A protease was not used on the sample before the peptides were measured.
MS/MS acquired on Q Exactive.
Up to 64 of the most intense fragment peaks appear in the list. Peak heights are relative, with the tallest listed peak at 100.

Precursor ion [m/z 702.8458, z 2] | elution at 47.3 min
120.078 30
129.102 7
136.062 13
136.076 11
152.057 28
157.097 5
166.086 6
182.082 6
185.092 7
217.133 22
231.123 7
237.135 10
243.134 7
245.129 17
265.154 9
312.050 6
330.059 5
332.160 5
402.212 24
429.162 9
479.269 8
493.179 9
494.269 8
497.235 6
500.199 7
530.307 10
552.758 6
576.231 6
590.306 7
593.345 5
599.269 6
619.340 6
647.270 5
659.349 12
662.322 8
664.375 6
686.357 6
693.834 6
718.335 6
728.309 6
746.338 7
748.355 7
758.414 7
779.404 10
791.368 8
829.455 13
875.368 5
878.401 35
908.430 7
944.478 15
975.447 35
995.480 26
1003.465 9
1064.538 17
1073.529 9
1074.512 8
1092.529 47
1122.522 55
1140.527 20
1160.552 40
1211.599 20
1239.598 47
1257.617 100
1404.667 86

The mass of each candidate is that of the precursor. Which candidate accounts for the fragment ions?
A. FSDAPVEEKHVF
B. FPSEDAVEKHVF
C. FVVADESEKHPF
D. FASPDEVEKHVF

Option B, FPSEDAVEKHVF. Totals of matched b and y ions: 11 for A, 20 for B, 4 for C and 13 for D.

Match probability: 0.99
Assignments: imm F 120.08 | internal PS-CO 157.10 | y1 166.09 | internal PS 185.09 | a2 217.13 | internal HV 237.14 | b2 245.13 | y2 265.15 | b3 332.16 | y3 402.21 | internal PSED 429.16 | internal VEKH 494.27 | internal PSEDA 500.20 | y4 530.31 | b5 576.23 | internal PSEDAV 599.27 | b6 647.27 | y5 659.35 | precursor-H2O 2+ 693.83 | a7 718.34 | b7 746.34 | y6 758.41 | y7 829.46 | b8 875.37 | y8 944.48 | b9 1003.47 | y9 1073.53 | b10-H2O 1122.52 | b10 1140.53 | y10 1160.55 | a11 1211.60 | b11 1239.60 | y11 1257.62 | precursor 1404.67